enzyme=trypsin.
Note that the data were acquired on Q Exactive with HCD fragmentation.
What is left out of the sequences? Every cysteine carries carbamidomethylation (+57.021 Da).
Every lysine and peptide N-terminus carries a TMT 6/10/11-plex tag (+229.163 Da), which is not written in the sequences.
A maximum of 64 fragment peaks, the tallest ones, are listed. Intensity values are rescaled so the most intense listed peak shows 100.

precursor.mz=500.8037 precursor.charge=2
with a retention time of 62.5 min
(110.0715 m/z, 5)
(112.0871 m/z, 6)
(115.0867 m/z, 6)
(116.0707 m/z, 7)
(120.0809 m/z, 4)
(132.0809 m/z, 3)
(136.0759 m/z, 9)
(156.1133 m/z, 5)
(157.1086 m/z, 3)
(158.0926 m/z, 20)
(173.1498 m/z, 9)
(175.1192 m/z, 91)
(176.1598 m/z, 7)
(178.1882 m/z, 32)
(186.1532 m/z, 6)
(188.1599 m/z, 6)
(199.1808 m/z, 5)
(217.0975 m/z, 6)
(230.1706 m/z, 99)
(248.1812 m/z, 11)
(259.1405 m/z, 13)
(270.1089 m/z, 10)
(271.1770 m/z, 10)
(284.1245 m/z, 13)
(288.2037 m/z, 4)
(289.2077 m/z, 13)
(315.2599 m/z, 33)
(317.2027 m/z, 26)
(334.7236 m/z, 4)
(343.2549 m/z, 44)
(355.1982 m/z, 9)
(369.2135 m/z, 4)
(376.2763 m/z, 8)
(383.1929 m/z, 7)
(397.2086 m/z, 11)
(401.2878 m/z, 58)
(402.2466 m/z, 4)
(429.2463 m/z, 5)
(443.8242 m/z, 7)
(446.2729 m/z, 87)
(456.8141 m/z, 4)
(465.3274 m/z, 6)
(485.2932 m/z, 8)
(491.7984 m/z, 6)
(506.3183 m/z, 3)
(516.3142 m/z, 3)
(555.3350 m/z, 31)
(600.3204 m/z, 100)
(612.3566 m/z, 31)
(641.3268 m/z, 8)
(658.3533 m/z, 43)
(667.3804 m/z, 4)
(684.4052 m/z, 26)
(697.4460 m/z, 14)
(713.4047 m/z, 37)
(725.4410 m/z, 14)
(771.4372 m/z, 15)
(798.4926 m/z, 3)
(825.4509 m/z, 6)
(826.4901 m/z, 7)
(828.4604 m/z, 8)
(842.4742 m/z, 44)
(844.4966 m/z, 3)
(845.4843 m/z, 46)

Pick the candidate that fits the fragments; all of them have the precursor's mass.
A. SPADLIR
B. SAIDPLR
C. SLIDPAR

A. b and y ions matched in the spectrum: 10 for A, 6 for B and 4 for C.

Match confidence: very likely
Annotated peaks: 600.3204: b4 | 230.1706: whole tag | 175.1192: y1 | 401.2878: y3 | 713.4047: b5 | 317.2027: b1 | 684.4052: y6 | 158.0926: y1-NH3 | 289.2077: a1 | 284.1245: int PAD | 397.2086: int PADL | 271.1770: y2-NH3 | 485.2932: b3 | 826.4901: b6 | 112.0871: immonium R-NH3 | 491.7984: precursor-H2O^2+ | 288.2037: y2 | 667.3804: y6-NH3 | 157.1086: y1-H2O | 798.4926: a6 | 516.3142: y4